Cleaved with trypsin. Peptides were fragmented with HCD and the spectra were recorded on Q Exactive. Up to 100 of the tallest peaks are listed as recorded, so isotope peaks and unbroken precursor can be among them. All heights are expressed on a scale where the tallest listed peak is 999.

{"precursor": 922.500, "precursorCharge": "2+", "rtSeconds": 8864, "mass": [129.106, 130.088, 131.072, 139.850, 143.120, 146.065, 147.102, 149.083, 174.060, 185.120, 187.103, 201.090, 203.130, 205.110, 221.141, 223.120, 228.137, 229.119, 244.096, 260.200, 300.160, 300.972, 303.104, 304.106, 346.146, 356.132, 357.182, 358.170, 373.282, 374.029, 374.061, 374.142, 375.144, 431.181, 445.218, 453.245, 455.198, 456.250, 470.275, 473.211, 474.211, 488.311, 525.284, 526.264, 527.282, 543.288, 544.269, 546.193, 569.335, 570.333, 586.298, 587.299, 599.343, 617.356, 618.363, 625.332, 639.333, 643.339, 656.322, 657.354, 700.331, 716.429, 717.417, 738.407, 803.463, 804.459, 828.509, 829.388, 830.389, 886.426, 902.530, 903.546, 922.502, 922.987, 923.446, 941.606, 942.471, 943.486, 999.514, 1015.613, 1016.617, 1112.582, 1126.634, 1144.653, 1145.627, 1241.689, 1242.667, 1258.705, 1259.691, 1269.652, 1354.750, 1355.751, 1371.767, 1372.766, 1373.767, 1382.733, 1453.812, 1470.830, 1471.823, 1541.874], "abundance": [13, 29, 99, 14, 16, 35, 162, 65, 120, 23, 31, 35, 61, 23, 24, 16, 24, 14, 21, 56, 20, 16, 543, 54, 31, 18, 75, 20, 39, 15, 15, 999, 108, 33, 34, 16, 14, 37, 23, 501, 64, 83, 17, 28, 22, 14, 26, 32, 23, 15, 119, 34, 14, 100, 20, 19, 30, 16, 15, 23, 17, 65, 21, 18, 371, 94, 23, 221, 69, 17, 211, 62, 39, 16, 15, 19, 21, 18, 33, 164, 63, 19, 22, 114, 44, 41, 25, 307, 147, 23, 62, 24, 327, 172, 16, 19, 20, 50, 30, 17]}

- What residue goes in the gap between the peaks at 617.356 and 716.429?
  Gap of 99.073 observed, consistent with residue mass 99.068 for valine (V).

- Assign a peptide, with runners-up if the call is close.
  [+42.0106]-MEAVLNELVSVEDLLK
Match probability: 99%

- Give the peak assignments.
  * 130.088 = y1-17
* 146.065 = a1
* 174.060 = b1
* 201.090 = internal-EA
* 228.137 = internal-LN
* 229.119 = internal-VE
* 244.096 = internal-NE
* 260.200 = y2
* 300.160 = internal-EAV
* 303.104 = b2
* 304.106 = b2+i
* 346.146 = a3
* 356.132 = b3-18
* 357.182 = internal-LNE
* 373.282 = y3
* 374.142 = b3
* 375.144 = b3+i
* 431.181 = internal-SVED
* 445.218 = a4
* 455.198 = b4-18
* 456.250 = internal-VLNE
* 473.211 = b4
* 474.211 = b4+i
* 488.311 = y4
* 586.298 = b5
* 587.299 = b5+i
* 599.343 = y5-18
* 617.356 = y5
* 618.363 = y5+i
* 700.331 = b6
* 716.429 = y6
* 803.463 = y7
* 804.459 = y7+i
* 829.388 = b7
* 830.389 = b7+i
* 902.530 = y8
* 922.502 = precursor^2
* 942.471 = b8
* 1015.613 = y9
* 1016.617 = y9+i
* 1126.634 = y10-18
* 1144.653 = y10
* 1241.689 = y11-17
* 1258.705 = y11
* 1354.750 = y12-17
* 1355.751 = y12-17+i
* 1453.812 = y13-17
* 1541.874 = y14

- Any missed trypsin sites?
  Zero missed sites.

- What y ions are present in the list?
  y2, y3, y4, y5, y6, y7, y8, y9, y10, y11 and y14.